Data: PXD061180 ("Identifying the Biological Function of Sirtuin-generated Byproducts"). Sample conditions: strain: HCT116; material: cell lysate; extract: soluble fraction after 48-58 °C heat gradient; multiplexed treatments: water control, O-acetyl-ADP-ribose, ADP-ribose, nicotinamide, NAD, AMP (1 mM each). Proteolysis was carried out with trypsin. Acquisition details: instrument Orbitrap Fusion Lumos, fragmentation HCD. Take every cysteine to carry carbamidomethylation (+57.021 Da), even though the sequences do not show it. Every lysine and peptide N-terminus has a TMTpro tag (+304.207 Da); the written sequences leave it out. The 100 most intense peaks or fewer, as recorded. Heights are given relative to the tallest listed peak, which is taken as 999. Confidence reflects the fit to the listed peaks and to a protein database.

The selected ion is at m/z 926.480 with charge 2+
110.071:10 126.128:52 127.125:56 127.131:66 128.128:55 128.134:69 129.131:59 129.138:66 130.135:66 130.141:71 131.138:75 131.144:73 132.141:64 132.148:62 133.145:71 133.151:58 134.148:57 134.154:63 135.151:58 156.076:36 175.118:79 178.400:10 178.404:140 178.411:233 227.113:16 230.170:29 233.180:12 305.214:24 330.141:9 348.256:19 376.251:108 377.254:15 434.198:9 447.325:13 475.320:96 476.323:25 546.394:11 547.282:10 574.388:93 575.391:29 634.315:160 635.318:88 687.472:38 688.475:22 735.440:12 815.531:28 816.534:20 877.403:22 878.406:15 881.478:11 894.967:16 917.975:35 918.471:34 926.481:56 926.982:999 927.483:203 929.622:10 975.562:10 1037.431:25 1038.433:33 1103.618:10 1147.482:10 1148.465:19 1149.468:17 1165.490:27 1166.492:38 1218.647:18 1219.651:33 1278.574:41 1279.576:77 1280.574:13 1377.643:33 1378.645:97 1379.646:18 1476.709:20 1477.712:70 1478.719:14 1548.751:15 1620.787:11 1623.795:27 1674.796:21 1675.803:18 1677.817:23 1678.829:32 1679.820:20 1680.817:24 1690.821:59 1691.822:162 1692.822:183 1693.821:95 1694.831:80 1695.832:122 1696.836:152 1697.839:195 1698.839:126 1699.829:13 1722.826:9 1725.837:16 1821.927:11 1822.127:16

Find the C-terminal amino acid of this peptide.
Arginine (R).

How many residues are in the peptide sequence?
15 residues in total.

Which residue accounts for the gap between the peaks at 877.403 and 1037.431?
Spacing 160.028 -> cysteine (C) with carbamidomethylation, residue mass 160.031.

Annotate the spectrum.
175.118 y1+; 434.198 y4+; 547.282 y5+; 634.315 y6+; 877.403 y9+; 1037.431 y10+; 1165.490 y11+; 1278.574 y12+; 1377.643 y13+; 1476.709 y14+; 376.251 b1+; 475.320 b2+; 574.388 b3+; 687.472 b4+; 815.531 b5+; 975.562 b6+; 1103.618 b8+; 1218.647 b9+; 330.141 y3-NH3+; 1147.482 y11-H2O+; 1148.465 y11-NH3+; 348.256 a1+; 447.325 a2+; 546.394 a3+; 917.975 p-NH3++; 926.481 p++; 305.214 tag ion; 126.128 tag reporter; 127.125 tag reporter; 127.131 tag reporter; 128.128 tag reporter; 128.134 tag reporter; 129.131 tag reporter; 129.138 tag reporter; 130.135 tag reporter; 130.141 tag reporter; 131.138 tag reporter; 131.144 tag reporter; 132.141 tag reporter; 132.148 tag reporter; 133.145 tag reporter; 133.151 tag reporter; 134.148 tag reporter; 134.154 tag reporter; 135.151 tag reporter; 377.254 b1+ isotope; 476.323 b2+ isotope; 575.391 b3+ isotope; 635.318 y6+ isotope; 688.475 b4+ isotope; 816.534 b5+ isotope; 878.406 y9+ isotope; 918.471 p-NH3++ isotope; 1149.468 y11-NH3+ isotope; 1166.492 y11+ isotope

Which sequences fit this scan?
AVVLQCGADSLSGDR
Conf.: secure

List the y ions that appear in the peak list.
y1, y4, y5, y6, y9, y10, y11, y12, y13 and y14.